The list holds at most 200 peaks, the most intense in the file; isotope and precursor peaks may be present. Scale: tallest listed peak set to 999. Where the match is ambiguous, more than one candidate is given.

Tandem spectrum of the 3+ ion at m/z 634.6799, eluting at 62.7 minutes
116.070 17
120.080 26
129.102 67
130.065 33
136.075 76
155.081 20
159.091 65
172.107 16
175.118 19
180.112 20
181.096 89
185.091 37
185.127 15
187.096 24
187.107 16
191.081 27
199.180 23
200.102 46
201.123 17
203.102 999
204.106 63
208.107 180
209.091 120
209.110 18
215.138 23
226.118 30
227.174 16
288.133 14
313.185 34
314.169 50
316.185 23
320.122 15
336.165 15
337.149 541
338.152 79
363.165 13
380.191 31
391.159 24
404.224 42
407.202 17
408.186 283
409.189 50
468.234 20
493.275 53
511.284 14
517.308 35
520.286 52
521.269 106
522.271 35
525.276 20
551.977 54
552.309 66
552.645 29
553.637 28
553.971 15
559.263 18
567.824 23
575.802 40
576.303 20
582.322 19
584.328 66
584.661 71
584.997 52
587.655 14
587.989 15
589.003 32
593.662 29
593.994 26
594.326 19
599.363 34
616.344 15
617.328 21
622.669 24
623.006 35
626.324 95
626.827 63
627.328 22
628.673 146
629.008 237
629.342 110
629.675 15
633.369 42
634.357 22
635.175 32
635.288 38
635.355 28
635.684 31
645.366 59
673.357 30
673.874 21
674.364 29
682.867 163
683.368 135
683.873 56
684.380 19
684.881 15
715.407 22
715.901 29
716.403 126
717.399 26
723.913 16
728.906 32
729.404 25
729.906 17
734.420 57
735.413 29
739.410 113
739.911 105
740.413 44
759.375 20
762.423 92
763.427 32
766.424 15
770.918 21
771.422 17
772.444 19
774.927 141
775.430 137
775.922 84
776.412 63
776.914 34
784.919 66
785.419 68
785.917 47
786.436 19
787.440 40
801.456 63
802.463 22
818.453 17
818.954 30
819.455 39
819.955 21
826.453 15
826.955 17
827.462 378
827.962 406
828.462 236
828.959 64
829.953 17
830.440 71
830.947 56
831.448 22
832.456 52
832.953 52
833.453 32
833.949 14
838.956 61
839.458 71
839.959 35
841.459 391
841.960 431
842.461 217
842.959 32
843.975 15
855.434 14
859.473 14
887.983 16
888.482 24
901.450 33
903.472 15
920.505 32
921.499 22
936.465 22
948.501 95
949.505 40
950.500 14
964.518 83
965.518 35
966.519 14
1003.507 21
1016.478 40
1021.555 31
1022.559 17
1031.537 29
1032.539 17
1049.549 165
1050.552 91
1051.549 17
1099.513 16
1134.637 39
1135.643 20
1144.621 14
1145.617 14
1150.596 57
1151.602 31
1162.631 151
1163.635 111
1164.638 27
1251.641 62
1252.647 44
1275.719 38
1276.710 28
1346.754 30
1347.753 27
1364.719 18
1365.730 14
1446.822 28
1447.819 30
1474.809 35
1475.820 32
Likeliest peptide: QPQAIITWYKRGGSLPS
Reliability: 0.99
Precursor mass error: +1.0 ppm
Cleavages seen: 11 of 16
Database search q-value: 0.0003
Taxon: Homo sapiens
Stretches of unproven order: Q1-P2, R11-S14, P16-S17
Peaks accounted for: y2 (203.102), b3-17 (337.149), b15-18(2+) iso1 (841.960), b15-18(2+) (841.459), b4-17 (408.186), precursor-17(3+) (629.008), b15-18(2+) iso2 (842.461), b2-18 (208.107), y12(2+) (682.867), precursor-18(3+) (628.673), y14(2+) (774.927), y14(2+) iso1 (775.430), y12(2+) iso1 (683.368), b2-17 (209.091), y13(2+) (739.410), precursor-17(3+) iso1 (629.342), b5-17 (521.269), y13(2+) iso1 (739.911), y11(2+) (626.324), y9 (964.518), b3-17 iso1 (338.152), imm Y (136.075), y15(2+) iso1 (839.458), y15-17(2+) (830.440), b14-18(2+) iso1 (785.419), b14-18(2+) (784.919), imm W (159.091), y11(2+) iso1 (626.827), y2 iso1 (204.106), y8 (801.456), y11 (1251.641), y15(2+) (838.956), b7-18 (734.420), y10 (1150.596), y12(2+) iso2 (683.873), y15-17(2+) iso1 (830.947), b5-18 (520.286), b4-17 iso1 (409.189), b14-18(2+) iso2 (785.917), int. QA (200.102), y11 iso1 (1252.647), y13(2+) iso2 (740.413), y10(2+) (575.802), y2-18 (185.091), b5-17 iso1 (522.271), y9 iso1 (965.518), y15(2+) iso2 (839.959), int. QAI (313.185), b15-18(2+) iso3 (842.959), y10 iso1 (1151.602), b2 (226.118), y7 (673.357), int. II-28 (199.180), int. IT (215.138), y3 (316.185), y11(2+) iso2 (627.328), y15-17(2+) iso2 (831.448), y8 iso1 (802.463), y10(2+) iso1 (576.303), y12(2+) iso3 (684.380), y12 (1364.719), b2-18 iso1 (209.110), int. SL (201.123), b4-18 (407.202), int. QA-28 (172.107), int. II (227.174), precursor-17(3+) iso2 (629.675), int. AI (185.127), b3-18 (336.165), y9 iso2 (966.519), int. TW (288.133), y12 iso1 (1365.730)

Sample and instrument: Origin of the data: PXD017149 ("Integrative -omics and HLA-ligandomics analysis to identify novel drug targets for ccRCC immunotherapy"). This one is from Homo sapiens. The sample: material: tumor tissue; clinical group: clear cell renal cell carcinoma; extract: HLA class II peptides (Tü39 and L243 immunoprecipitation). Proteolytic digestion was not part of the sample preparation. Instrument: LTQ Orbitrap, HCD.